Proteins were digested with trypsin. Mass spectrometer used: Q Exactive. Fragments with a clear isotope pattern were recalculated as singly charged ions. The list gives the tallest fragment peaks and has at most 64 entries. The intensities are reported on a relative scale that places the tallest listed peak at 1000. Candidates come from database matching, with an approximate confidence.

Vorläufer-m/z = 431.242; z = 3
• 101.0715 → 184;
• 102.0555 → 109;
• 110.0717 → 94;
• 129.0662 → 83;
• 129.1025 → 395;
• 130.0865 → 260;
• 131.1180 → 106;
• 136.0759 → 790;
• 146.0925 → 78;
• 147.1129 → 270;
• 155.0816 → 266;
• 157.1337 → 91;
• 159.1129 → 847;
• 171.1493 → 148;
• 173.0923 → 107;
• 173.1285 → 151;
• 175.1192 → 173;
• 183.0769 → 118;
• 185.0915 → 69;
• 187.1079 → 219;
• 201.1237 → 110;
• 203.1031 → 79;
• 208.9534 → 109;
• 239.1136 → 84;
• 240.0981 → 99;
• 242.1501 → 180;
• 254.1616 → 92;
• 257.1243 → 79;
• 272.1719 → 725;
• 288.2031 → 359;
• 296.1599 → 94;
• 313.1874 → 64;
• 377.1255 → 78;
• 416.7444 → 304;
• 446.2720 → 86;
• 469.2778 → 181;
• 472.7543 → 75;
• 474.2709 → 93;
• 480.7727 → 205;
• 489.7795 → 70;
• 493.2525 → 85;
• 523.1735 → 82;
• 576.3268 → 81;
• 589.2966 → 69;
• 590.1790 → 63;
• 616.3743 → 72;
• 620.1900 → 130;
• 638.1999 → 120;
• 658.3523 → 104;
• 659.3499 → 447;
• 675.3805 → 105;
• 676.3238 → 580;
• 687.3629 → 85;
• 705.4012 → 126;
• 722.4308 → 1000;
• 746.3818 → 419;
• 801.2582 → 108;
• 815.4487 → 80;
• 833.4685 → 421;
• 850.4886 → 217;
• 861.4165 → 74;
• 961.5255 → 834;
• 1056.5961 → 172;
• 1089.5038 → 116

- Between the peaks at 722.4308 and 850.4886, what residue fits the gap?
  The residue mass of glutamine (Q) is 128.0586, which matches the gap of 128.0578.

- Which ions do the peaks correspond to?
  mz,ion
722.4308,y6
961.5255,y8-NH3
833.4685,y7-NH3
129.1025,y1-H2O
147.1129,y1
130.0865,y1-NH3
850.4886,y7
101.0715,immonium Q
469.2778,y4
705.4012,y6-NH3
183.0769,b2-H2O
102.0555,a1
173.0923,a2
296.1599,b3-H2O
576.3268,PRPPQ internal
489.7795,y8(2+)
313.1874,ALQ internal

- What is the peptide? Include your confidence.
  EALQQPRPPQK
Estimated confidence: near certain, 99%

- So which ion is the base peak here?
  You are looking at y6 at m/z 722.4308, which corresponds to the last 6 residues (PRPPQK), charge 1+.

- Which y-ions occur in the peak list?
  y1, y4, y6, y7 and y8.

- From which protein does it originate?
  STOP axonemal protein (Tb08.11J15.480, Q57YM5), residues 195 to 205.